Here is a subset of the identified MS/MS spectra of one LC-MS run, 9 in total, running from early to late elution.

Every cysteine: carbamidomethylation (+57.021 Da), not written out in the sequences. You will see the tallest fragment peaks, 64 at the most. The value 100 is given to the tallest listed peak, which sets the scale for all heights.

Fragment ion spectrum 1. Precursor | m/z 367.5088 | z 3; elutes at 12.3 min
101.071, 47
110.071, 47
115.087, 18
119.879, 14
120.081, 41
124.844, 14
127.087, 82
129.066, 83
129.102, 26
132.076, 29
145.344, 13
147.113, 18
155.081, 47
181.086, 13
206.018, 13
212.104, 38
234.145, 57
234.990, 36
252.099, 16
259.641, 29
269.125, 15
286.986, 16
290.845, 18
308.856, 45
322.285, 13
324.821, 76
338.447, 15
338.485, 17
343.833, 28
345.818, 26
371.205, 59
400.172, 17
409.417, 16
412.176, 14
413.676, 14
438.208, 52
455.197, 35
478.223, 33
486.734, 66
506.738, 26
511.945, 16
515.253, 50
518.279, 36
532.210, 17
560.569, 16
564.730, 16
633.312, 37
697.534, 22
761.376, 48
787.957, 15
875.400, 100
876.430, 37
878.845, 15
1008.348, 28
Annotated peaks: 147.113 is y_1 +K; 234.145 is y_2 +S; 371.205 is y_3 +H; 518.279 is y_4 +F; 259.641 is y_4++; 875.400 is y_7 +NQD; 438.208 is y_7++; 486.734 is y_8++ +P; 324.821 is y_8+++; 343.833 is y_9+++ +G; 129.066 is b_2 +AG; 129.102 is y_1-H2O; 478.223 is y_8-NH3++; 506.738 is y_9-NH3++; 101.071 is a_2; 269.125 is internal GPN; 110.071 is Imm-H; 120.081 is Imm-F
Candidates, best first:
- AGPNQDFHSK: secure
Monoisotopic mass: 1099.5047 Da

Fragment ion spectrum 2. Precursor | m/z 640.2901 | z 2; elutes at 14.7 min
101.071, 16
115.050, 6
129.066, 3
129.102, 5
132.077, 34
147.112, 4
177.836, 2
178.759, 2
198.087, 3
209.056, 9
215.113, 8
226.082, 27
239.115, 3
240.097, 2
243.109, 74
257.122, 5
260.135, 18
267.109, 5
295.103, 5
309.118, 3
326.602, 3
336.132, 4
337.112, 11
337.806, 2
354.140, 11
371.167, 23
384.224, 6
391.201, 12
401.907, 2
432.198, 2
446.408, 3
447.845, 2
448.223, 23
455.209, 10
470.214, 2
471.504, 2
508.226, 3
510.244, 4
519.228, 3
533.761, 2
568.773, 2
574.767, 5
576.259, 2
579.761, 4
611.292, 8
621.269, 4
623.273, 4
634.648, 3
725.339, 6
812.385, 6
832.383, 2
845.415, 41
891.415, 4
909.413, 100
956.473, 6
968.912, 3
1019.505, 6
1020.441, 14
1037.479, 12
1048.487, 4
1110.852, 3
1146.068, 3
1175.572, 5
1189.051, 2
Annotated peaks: 147.112 is y_1 +K; 391.201 is y_3 +PM(ox); 448.223 is y_4 +G; 611.292 is y_5 +Y; 909.413 is y_8 +PSN; 455.209 is y_8++; 1037.479 is y_9 +Q; 243.109 is b_2 +NQ; 371.167 is b_3 +Q; 129.102 is y_1-H2O; 384.224 is y_4-CH4SO; 845.415 is y_8-CH4SO; 1020.441 is y_9-NH3; 226.082 is b_2-NH3; 354.140 is b_3-NH3; 215.113 is a_2; 257.122 is internal QQ; 101.071 is Imm-Q
Candidates, best first:
- NQQPSNYGPM(ox)K: secure
Monoisotopic mass: 1278.5663 Da

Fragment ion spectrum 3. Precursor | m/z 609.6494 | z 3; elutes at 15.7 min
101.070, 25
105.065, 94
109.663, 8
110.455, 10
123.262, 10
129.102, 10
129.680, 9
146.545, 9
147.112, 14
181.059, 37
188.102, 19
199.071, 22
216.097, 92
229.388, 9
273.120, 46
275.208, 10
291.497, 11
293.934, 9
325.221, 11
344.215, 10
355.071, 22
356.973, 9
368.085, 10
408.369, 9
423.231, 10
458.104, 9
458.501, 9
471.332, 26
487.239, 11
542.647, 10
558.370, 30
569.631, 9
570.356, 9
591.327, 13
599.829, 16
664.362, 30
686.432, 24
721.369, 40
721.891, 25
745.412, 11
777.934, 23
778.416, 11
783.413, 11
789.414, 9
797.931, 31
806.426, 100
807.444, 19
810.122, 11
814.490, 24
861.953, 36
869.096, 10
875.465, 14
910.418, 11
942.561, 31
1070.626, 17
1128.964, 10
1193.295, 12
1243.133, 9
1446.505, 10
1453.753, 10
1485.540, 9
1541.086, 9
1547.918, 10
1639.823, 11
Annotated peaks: 147.112 is y_1 +K; 275.208 is y_2 +K; 471.332 is y_4 +PV; 558.370 is y_5 +S; 686.432 is y_6 +Q; 814.490 is y_7 +Q; 599.829 is y_10++ +QQQ; 664.362 is y_11++ +E; 721.369 is y_12++ +N; 806.426 is y_14++ +GL; 216.097 is b_2 +SQ; 273.120 is b_3 +G; 129.102 is y_1-H2O; 591.327 is y_10-NH3++; 861.953 is y_15-NH3++; 199.071 is b_2-NH3; 188.102 is a_2; 325.221 is internal PVK; 101.070 is Imm-Q
Candidates, best first:
- SQGLNEQQQQQSPVKK: secure
Monoisotopic mass: 1825.9282 Da

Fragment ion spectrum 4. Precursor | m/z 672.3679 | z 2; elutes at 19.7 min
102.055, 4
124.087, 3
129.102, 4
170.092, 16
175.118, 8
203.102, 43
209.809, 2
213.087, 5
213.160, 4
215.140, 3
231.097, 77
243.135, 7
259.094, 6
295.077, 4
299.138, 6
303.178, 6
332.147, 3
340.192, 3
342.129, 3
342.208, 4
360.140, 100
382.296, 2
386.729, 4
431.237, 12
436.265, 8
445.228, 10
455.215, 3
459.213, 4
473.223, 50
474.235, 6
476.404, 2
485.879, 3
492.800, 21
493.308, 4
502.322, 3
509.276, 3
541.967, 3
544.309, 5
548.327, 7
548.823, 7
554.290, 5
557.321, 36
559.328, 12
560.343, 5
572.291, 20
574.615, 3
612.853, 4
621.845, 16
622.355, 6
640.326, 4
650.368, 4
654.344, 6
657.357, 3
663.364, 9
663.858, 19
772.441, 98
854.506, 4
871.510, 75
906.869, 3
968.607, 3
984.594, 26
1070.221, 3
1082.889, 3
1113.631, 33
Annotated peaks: 175.118 is y_1 +R; 303.178 is y_2 +Q; 431.237 is y_3 +Q; 559.328 is y_4 +K; 772.441 is y_6 +VN; 386.729 is y_6++; 871.510 is y_7 +V; 984.594 is y_8 +L; 492.800 is y_8++; 1113.631 is y_9 +E; 557.321 is y_9++; 621.845 is y_10++ +E; 231.097 is b_2 +TE; 360.140 is b_3 +E; 473.223 is b_4 +L; 572.291 is b_5 +V; 213.087 is b_2-H2O; 342.129 is b_3-H2O; 455.215 is b_4-H2O; 203.102 is a_2; 332.147 is a_3; 445.228 is a_4; 663.364 is p-H2O++; 663.858 is p-NH3++; 213.160 is internal LV; 215.140 is internal EL-CO; 243.135 is internal EL; 259.094 is internal EE; 102.055 is Imm-E
Candidates, best first:
- TEELVVNKQQR: secure
Monoisotopic mass: 1342.7205 Da

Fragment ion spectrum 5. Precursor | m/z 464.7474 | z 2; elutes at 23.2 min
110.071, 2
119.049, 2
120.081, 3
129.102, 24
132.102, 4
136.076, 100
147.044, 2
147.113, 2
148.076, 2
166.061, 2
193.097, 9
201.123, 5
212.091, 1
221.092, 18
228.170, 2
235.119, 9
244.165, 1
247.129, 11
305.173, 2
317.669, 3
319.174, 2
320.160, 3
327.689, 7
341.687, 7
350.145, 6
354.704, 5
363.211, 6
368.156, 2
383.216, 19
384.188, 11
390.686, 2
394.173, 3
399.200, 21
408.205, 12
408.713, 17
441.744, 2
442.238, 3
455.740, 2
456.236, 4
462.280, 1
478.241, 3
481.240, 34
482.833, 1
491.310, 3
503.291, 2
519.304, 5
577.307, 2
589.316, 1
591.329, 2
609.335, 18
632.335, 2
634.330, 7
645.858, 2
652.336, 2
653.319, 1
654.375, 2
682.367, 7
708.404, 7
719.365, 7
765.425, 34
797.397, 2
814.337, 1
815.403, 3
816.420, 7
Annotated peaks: 132.102 is y_1 +I; 247.129 is y_2 +D; 384.188 is y_3 +H; 481.240 is y_4 +P; 609.335 is y_5 +K; 305.173 is y_5++; 708.404 is y_6 +V; 354.704 is y_6++; 765.425 is y_7 +G; 383.216 is y_7++; 221.092 is b_2 +YG; 320.160 is b_3 +V; 682.367 is b_6 +KPH; 341.687 is b_6++; 797.397 is b_7 +D; 399.200 is b_7++; 591.329 is y_5-H2O; 390.686 is b_7-NH3++; 193.097 is a_2; 654.375 is a_6; 455.740 is p-H2O++; 456.236 is p-NH3++; 228.170 is internal VK; 235.119 is internal PH; 350.145 is internal PHD; 363.211 is internal KPH; 462.280 is internal VKPH; 478.241 is internal KPHD; 110.071 is Imm-H; 136.076 is Imm-Y
Candidates, best first:
- YGVKPHDI: secure
Monoisotopic mass: 927.4814 Da

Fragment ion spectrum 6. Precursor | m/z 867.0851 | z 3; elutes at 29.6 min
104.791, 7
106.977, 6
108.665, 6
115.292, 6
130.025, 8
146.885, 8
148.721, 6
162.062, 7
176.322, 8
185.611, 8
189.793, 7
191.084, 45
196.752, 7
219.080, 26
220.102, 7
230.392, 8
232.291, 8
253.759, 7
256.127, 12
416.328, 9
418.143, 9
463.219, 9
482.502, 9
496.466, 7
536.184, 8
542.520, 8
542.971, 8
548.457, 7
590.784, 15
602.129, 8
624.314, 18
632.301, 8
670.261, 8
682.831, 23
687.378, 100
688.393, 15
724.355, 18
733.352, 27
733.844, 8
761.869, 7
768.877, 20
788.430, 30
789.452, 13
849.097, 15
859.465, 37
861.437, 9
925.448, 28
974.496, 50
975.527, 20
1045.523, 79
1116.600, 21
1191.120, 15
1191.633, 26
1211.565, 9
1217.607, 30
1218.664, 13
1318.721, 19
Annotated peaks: 687.378 is y_7; 788.430 is y_8 +T; 859.465 is y_9 +A; 974.496 is y_10 +D; 1045.523 is y_11 +A; 1217.607 is y_13 +TA; 219.080 is b_2 +M(ox)A; 463.219 is b_10++; 590.784 is b_13++ +PAS; 632.301 is b_14-H2O++; 733.352 is b_16-H2O++; 191.084 is a_2; 256.127 is internal PAS
Candidates, best first:
- M(ox)APGSSHLGAPASTTTAADATPSGSLAR: probable
Monoisotopic mass: 2598.2344 Da

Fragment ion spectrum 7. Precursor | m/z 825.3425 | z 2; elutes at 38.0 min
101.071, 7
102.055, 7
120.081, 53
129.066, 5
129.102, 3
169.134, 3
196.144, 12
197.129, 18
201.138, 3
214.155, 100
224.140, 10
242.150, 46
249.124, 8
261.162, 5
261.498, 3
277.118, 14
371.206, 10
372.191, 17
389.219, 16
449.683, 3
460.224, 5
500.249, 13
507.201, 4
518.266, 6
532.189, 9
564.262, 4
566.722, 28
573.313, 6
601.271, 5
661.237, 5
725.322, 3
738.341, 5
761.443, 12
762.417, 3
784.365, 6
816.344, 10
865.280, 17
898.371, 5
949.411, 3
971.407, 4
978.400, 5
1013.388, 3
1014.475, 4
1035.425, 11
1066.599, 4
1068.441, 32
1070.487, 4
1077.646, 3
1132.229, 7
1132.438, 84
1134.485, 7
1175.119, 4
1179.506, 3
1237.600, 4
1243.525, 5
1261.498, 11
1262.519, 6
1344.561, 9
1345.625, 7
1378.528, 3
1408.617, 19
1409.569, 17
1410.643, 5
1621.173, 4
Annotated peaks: 532.189 is y_4; 661.237 is y_5 +E; 865.280 is y_7 +GM(ox); 1132.438 is y_10 +PGL; 566.722 is y_10++; 1261.498 is y_11 +E; 242.150 is b_2 +QI; 389.219 is b_3 +F; 518.266 is b_4 +E; 102.055 is y_1-H2O; 1068.441 is y_10-CH4SO; 1344.561 is y_12-CH4SO; 224.140 is b_2-H2O; 371.206 is b_3-H2O; 372.191 is b_3-NH3; 500.249 is b_4-H2O; 101.071 is a_1; 214.155 is a_2; 816.344 is p-H2O++; 249.124 is internal FE-CO; 261.162 is internal IF; 277.118 is internal FE; 120.081 is Imm-F
Candidates, best first:
- QIFEPGLGM(ox)EHCDT: probable
Monoisotopic mass: 1648.6861 Da

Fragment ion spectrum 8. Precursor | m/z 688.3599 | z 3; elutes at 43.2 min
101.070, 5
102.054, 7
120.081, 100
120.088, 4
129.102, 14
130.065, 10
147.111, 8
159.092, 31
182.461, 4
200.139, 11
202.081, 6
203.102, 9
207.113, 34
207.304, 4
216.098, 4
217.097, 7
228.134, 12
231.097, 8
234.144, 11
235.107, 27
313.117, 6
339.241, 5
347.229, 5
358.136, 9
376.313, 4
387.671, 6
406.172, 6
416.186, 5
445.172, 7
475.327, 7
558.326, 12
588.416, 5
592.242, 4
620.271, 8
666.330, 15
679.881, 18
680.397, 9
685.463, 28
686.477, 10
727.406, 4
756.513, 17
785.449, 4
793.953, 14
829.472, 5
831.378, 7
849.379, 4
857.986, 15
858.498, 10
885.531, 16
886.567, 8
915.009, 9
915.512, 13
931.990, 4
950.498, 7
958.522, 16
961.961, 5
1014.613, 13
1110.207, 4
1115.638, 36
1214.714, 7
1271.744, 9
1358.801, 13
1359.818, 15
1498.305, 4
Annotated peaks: 147.111 is y_1 +K; 234.144 is y_2 +S; 347.229 is y_3 +L; 475.327 is y_4 +K; 588.416 is y_5 +L; 685.463 is y_6 +P; 756.513 is y_7 +A; 885.531 is y_8 +E; 1115.638 is y_10 +TE; 558.326 is y_10++; 1214.714 is y_11 +V; 1271.744 is y_12 +G; 679.881 is y_13++ +S; 793.953 is y_15++ +DL; 829.472 is y_16++ +A; 857.986 is y_17++ +G; 915.009 is y_18++ +N; 958.522 is y_19++ +S; 235.107 is b_2 +FS; 406.172 is b_4 +NG; 592.242 is b_6 +AD; 849.379 is b_9 +LSG; 129.102 is y_1-H2O; 727.406 is y_14-H2O++; 217.097 is b_2-H2O; 831.378 is b_9-H2O; 207.113 is a_2; 203.102 is internal TE-CO; 231.097 is internal TE; 339.241 is internal PLK; 358.136 is internal NGAD; 120.081 is Imm-F; 915.512 is y_18++ iso1
Candidates, best first:
- FSNGADLSGVTEEAPLKLSK: secure
Monoisotopic mass: 2062.0582 Da

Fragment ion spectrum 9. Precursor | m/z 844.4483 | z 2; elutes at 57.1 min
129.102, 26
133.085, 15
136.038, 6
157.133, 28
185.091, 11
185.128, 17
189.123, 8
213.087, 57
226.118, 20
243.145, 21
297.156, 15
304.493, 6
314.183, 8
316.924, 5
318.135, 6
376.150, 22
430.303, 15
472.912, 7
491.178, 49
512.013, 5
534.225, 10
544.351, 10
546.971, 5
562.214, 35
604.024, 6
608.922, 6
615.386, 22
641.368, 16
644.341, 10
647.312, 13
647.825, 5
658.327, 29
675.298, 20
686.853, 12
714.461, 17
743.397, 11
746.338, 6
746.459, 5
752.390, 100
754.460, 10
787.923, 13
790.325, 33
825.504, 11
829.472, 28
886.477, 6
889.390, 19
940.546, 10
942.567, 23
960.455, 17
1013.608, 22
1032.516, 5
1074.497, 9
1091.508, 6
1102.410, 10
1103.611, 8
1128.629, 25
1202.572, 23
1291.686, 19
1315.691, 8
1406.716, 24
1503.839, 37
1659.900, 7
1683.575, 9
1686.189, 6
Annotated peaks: 189.123 is y_2 +GI; 430.303 is y_4 +KI; 544.351 is y_5 +N; 615.386 is y_6 +A; 714.461 is y_7 +V; 829.472 is y_8 +D; 942.567 is y_9 +L; 1013.608 is y_10 +A; 1128.629 is y_11 +D; 1291.686 is y_12 +Y; 1406.716 is y_13 +D; 752.390 is y_14++ +P; 185.128 is b_2 +LA; 675.298 is b_6; 746.338 is b_7 +A; 743.397 is y_14-H2O++; 157.133 is a_2; 314.183 is internal ANK; 376.150 is internal PDY; 491.178 is internal PDYD; 562.214 is internal PDYDA
Candidates, best first:
- LAPDYDALDVANKIGI: secure
Monoisotopic mass: 1686.8829 Da

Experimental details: The specimen is from Homo sapiens. The spectra were recorded with HCD fragmentation.